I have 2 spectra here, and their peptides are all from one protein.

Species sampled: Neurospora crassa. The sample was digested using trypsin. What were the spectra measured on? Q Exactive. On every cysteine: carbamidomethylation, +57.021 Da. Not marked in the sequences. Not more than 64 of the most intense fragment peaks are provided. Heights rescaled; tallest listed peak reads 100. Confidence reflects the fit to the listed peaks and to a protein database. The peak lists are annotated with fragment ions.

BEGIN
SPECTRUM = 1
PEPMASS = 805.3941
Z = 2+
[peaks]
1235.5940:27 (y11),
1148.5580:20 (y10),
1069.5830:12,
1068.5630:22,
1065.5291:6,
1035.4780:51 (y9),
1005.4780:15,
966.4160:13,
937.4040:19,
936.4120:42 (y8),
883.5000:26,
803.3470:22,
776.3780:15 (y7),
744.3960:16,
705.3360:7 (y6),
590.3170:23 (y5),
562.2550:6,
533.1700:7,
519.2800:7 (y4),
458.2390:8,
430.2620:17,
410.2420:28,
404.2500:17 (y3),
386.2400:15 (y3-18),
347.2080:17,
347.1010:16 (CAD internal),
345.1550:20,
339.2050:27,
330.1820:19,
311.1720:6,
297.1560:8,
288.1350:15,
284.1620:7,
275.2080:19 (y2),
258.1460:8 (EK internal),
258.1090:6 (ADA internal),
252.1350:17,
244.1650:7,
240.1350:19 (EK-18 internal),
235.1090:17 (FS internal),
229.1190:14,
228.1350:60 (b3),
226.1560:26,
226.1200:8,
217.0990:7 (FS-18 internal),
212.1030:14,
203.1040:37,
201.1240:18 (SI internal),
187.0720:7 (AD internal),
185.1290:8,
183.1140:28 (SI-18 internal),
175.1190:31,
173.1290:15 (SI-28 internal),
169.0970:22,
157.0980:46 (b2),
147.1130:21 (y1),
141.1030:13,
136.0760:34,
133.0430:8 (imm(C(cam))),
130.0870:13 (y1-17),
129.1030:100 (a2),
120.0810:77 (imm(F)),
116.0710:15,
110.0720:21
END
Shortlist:
#1 VGAFSIVCADADEKK 0.99

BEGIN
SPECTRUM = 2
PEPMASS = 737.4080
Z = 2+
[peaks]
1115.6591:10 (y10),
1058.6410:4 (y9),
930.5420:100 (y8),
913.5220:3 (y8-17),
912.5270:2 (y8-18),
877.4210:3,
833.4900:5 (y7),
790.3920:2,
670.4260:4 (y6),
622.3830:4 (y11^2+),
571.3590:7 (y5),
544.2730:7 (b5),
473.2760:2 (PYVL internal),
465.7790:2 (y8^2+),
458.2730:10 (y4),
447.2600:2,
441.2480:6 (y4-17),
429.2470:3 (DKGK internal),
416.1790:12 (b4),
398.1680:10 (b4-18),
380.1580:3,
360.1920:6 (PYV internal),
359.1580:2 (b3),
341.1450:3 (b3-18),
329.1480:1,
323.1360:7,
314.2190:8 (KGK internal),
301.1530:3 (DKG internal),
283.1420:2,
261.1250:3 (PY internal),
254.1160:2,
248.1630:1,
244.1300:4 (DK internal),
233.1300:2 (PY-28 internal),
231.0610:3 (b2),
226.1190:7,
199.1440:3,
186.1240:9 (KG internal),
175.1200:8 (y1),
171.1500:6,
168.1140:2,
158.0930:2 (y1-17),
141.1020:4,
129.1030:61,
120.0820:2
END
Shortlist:
#1 DDKGKPYVLPSVR 0.99

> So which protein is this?
Aspartate aminotransferase (NCU08411, V5IQA2).

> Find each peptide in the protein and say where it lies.
DDKGKPYVLPSVR (69-81), VGAFSIVCADADEKK (286-300).

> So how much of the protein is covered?
28 of 428 amino acid residues (7%).